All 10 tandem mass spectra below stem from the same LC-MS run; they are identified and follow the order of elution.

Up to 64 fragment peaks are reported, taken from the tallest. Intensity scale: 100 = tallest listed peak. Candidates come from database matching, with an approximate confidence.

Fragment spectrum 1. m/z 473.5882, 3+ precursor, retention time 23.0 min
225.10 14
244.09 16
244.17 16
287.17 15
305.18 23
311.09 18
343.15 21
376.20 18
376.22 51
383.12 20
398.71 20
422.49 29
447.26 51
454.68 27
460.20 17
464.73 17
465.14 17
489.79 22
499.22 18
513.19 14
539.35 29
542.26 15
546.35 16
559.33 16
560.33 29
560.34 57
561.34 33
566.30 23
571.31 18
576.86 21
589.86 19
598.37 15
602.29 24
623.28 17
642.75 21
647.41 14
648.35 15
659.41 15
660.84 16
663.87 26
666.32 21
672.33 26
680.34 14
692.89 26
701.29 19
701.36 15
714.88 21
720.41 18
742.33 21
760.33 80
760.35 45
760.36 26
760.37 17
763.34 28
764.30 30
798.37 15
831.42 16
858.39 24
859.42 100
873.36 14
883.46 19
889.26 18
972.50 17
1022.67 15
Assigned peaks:
- y4+, 376.22
- y5+ +A, 447.26
- y6+ +I, 560.34
- y7+ +V, 659.41
- b8+, 760.35
- b9+ +V, 859.42
- b10+ +I, 972.50
- y3-H2O+, 287.17
- y12-H2O++, 571.31
- a9+, 831.42
Rank 1: SATKADADVIAAGTK
Estimated probability: 0.90

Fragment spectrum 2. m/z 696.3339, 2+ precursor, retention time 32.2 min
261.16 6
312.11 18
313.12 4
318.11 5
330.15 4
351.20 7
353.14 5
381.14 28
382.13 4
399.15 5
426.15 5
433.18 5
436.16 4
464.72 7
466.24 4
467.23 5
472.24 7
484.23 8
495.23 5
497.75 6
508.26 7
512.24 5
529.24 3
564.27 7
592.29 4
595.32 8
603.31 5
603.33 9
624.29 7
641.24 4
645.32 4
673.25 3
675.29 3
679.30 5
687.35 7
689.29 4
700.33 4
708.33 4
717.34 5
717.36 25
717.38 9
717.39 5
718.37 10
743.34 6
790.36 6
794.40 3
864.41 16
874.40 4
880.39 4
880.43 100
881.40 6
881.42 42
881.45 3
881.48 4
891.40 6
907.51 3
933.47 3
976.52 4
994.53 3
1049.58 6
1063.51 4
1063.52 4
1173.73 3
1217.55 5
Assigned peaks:
- y5+, 603.33
- y6+ +N, 717.36
- y7+ +Y, 880.43
- b4+, 399.15
- b5+ +I, 512.24
- b6+ +Y, 675.29
- b11+, 1217.55
- y6-NH3+, 700.33
- y9-NH3+, 1063.52
- b4-H2O+, 381.14
Rank 1: (pyro)-QAESIYNSNQVR
Estimated probability: 0.90

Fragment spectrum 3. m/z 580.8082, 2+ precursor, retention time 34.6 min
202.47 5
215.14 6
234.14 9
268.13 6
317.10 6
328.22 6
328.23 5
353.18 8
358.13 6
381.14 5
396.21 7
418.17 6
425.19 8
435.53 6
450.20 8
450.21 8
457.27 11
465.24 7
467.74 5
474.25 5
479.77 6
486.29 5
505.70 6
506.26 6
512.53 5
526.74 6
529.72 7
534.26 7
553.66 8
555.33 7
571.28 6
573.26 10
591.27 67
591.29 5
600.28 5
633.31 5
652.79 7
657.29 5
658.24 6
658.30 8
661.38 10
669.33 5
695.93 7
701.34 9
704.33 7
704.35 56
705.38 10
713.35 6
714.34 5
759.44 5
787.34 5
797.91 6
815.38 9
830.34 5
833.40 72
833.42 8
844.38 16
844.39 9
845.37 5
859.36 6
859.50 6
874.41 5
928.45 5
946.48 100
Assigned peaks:
- y2+ +SK, 234.14
- y5+ +GQD, 534.26
- y6+ +G, 591.27
- y7+ +I, 704.35
- y8+ +E, 833.40
- y9+ +L, 946.48
- b3+ +TIL, 328.22
- b4+ +E, 457.27
- y6-H2O+, 573.26
- y8-H2O+, 815.38
Rank 1: TILEIGGQDSK
Estimated probability: 0.99

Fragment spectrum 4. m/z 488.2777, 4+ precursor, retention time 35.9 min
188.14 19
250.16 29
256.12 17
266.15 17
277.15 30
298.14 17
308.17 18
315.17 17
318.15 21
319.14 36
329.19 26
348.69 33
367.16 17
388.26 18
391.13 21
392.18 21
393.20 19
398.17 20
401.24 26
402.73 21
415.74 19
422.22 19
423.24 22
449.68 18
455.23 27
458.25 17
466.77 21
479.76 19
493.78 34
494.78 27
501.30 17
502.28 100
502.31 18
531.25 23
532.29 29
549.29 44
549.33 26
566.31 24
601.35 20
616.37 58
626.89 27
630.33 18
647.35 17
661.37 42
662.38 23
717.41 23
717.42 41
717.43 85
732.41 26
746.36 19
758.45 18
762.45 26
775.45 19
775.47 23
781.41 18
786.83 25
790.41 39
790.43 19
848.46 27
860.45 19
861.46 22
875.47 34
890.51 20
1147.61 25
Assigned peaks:
- y5+, 616.37
- y6+ +T, 717.42
- y7+ +M, 848.46
- y15+++, 532.29
- b7++, 402.73
- b9++ +GA, 466.77
- b10++ +A, 502.28
- b9-NH3++, 458.25
- b10-NH3++, 493.78
Rank 1: KVQTPHLGAAVMTEAIKR
Estimated probability: 0.90

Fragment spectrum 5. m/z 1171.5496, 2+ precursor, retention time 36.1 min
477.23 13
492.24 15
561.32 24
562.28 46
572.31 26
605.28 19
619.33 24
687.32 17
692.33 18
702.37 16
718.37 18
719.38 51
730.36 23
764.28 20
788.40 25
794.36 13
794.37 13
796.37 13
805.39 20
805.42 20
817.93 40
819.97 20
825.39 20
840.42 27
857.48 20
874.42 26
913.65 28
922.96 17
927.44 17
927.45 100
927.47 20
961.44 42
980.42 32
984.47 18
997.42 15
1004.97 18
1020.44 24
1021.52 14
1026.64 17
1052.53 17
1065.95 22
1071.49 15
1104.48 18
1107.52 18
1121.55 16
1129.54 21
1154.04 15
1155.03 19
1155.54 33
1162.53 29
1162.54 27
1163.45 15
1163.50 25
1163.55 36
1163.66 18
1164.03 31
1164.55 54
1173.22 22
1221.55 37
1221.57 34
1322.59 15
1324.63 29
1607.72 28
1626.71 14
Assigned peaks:
- y5+, 562.28
- y7+ +TM, 794.37
- y10+ +QAN, 1107.52
- y11+ +N, 1221.55
- y12+ +T, 1322.59
- b4+, 477.23
- b5+ +Q, 605.28
- b6+ +L, 718.37
- b7+ +S, 805.42
- b10+ +SQT, 1121.55
- y9-H2O+, 961.44
- y15-NH3+, 1607.72
- b8-H2O+, 874.42
- p-H2O++, 1162.54
Rank 1: AYIEQLSSQTNQANTMANTEK
Estimated probability: 0.90

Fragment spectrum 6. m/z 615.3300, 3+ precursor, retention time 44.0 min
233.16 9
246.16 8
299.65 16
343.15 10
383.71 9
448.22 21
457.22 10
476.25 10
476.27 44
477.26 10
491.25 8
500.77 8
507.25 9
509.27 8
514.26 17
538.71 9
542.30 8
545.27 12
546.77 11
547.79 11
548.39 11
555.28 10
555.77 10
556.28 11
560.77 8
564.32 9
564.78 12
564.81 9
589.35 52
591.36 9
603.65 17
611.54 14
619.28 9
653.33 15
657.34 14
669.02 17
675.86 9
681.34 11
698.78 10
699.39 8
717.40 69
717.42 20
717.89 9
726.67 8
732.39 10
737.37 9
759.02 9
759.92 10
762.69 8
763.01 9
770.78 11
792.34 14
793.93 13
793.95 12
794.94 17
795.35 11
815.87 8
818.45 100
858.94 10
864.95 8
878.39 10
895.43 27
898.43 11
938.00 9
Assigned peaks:
- y2+ +AR, 246.16
- y4+ +VM, 476.27
- y5+ +L, 589.35
- y6+ +Q, 717.40
- y7+ +T, 818.45
- y14++, 793.93
- b5+, 542.30
- b8++ +EQN, 457.22
- b6-H2O+, 653.33
- b8-H2O+, 895.43
- b8-H2O++, 448.22
- b10-H2O++, 555.28
- b10-NH3++, 555.77
- b12-H2O++, 675.86
- b10-NH3++ iso1, 556.28
Rank 1: EQGKVEQNITQLVMAR
Estimated probability: 0.99

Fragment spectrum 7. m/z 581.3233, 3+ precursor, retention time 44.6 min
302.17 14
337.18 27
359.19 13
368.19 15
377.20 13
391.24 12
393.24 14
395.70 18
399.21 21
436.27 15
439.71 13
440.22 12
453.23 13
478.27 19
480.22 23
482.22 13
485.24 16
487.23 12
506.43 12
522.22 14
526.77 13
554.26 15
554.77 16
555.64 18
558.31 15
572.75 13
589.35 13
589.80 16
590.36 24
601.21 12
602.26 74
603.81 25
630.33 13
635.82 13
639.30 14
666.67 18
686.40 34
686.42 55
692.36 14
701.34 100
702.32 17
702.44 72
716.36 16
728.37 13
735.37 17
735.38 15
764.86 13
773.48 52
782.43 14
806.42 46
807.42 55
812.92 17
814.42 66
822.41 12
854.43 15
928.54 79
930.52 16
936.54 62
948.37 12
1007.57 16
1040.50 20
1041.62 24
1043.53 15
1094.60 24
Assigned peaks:
- y5+, 589.35
- y6+ +L, 702.44
- y7+ +A, 773.48
- y8+ +Y, 936.54
- y9+ +A, 1007.57
- y10+ +S, 1094.60
- b6+, 735.38
- b6++, 368.19
- b7+ +A, 806.42
- b8++ +Y, 485.24
- b9+ +A, 1040.50
- b5-H2O+, 630.33
- b6-H2O++, 359.19
- a3+, 391.24
Rank 1: RVYQTSAYALLIDTK
Estimated probability: 0.90

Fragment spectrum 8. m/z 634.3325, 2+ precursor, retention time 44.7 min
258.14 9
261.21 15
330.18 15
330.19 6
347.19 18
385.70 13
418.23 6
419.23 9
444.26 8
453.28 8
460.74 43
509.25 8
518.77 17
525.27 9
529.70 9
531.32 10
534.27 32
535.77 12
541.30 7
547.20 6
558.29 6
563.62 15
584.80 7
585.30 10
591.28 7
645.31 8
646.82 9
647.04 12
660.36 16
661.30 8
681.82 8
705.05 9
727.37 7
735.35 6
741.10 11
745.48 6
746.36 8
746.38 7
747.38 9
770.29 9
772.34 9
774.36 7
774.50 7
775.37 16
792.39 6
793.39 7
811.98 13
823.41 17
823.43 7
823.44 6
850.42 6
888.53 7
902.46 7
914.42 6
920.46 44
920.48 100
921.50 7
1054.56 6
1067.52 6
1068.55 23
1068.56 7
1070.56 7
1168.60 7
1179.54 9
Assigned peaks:
- y3+ +AEK, 347.19
- y4+ +A, 418.23
- y5+ +I, 531.32
- y6+ +E, 660.36
- y7+ +Y, 823.41
- y8+ +P, 920.48
- y8++, 460.74
- y9++ +F, 534.27
- y10+ +T, 1168.60
- y10++, 584.80
- b7+, 850.42
- y2-H2O+, 258.14
- y8-H2O+, 902.46
- y9-H2O++, 525.27
- b3-H2O+, 330.18
- y10++ iso1, 585.30
Rank 1: VTFPYEIAAEK
Estimated probability: 0.99

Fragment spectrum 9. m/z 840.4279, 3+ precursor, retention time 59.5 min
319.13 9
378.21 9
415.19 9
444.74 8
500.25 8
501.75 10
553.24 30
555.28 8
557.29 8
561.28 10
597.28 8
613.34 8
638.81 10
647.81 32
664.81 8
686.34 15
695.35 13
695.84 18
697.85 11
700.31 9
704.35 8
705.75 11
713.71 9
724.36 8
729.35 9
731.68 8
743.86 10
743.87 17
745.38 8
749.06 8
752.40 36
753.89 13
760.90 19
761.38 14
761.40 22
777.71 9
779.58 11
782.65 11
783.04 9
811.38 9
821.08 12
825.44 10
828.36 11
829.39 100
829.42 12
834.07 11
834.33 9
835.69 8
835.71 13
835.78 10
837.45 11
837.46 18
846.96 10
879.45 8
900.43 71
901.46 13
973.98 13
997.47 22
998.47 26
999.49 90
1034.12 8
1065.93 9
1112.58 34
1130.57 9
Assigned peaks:
- y7+, 829.39
- y8+ +A, 900.43
- y9+ +V, 999.49
- y9++, 500.25
- y10+ +L, 1112.58
- y11++ +L, 613.34
- y13++ +YT, 745.38
- b9+, 901.46
- b11++ +EY, 597.28
- b12++ +T, 647.81
- b13++ +L, 704.35
- b14++ +L, 760.90
- y7-H2O+, 811.38
- b12-H2O++, 638.81
- b13-H2O++, 695.35
- b13-NH3++, 695.84
- b14++ iso1, 761.40
Rank 1: TGKVEIDGTEYTLLVAPMSGFYK
Estimated probability: 0.90

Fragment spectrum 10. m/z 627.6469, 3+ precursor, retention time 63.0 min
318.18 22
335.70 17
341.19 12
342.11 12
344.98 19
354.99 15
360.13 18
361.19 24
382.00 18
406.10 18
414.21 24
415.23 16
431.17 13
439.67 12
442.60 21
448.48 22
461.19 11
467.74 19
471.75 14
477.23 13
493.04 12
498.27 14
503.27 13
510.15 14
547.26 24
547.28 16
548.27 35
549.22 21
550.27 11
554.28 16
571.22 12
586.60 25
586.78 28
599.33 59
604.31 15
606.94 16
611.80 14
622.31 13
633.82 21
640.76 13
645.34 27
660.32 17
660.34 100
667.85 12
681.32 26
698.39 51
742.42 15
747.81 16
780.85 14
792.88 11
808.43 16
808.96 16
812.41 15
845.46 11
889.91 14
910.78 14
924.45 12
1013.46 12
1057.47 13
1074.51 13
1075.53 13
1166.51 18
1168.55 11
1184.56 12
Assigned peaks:
- y2+ +WR, 361.19
- y4+ +AD, 547.26
- y5+ +L, 660.34
- b4+, 498.27
- b5+ +T, 599.33
- b6+ +V, 698.39
- b7+ +F, 845.46
- b9+ +DN, 1074.51
- b11++ +FL, 667.85
- y9-NH3+, 1166.51
- b6-NH3++, 341.19
- b8-H2O++, 471.75
Rank 1: NRVQTVFDNFLADWR
Estimated probability: 0.99

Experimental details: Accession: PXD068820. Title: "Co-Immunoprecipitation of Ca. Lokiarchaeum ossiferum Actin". The sample derives from Candidatus Lokiarchaeum ossiferum. Conditions of this sample: material: formaldehyde-crosslinked cell lysate; treatment: anti-Lokiactin antibody pull-down; extract: immunoprecipitation, on-bead digest. The digest was prepared with trypsin. Run on timsTOF HT.